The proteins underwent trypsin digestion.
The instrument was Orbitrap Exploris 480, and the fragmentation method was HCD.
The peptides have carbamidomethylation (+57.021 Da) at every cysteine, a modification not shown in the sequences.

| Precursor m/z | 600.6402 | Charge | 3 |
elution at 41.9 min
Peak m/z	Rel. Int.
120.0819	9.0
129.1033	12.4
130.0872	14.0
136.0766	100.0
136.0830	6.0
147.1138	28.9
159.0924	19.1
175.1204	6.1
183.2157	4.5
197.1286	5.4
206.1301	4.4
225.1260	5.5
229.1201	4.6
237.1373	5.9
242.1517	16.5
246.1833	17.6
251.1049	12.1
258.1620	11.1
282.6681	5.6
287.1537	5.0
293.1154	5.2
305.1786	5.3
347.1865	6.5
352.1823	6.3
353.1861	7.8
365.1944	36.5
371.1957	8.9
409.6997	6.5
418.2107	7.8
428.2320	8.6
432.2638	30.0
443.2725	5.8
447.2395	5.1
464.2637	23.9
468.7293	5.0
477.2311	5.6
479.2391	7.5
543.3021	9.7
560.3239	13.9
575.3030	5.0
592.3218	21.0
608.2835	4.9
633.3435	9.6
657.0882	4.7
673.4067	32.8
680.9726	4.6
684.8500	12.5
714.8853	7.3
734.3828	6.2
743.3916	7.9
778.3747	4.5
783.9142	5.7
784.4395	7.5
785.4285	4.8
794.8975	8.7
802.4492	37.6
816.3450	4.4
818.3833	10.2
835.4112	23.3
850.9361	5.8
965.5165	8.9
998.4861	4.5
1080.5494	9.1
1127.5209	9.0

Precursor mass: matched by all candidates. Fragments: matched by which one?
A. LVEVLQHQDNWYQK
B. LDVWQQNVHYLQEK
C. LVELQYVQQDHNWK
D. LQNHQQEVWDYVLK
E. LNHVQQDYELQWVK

Final answer: E, LNHVQQDYELQWVK. In terms of matched b and y ions, the counts are 1 for A, 2 for B, 2 for C, 2 for D and 15 for E.

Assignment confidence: 99%
Assignments:
129.1033  y_1-H2O
130.0872  y_1-NH3
136.0766  immonium Y
147.1138  y_1
159.0924  immonium W
237.1373  internal HV
242.1517  internal LQ
246.1833  y_2
293.1154  internal YE
347.1865  b_3-H2O
352.1823  b_6-NH3^2+
353.1861  internal ELQ-H2O
365.1944  b_3
371.1957  internal ELQ
409.6997  b_7-NH3^2+
418.2107  b_7^2+
428.2320  internal LQW
432.2638  y_3
447.2395  b_4-NH3
464.2637  b_4
479.2391  internal NHVQ
543.3021  y_4-NH3
560.3239  y_4
575.3030  b_5-NH3
592.3218  b_5
673.4067  y_5
778.3747  y_12-NH3^2+
784.4395  y_6-H2O
785.4285  y_6-NH3
802.4492  y_6
818.3833  b_7-NH3
835.4112  b_7
965.5165  y_7
998.4861  b_8
1080.5494  y_8
1127.5209  b_9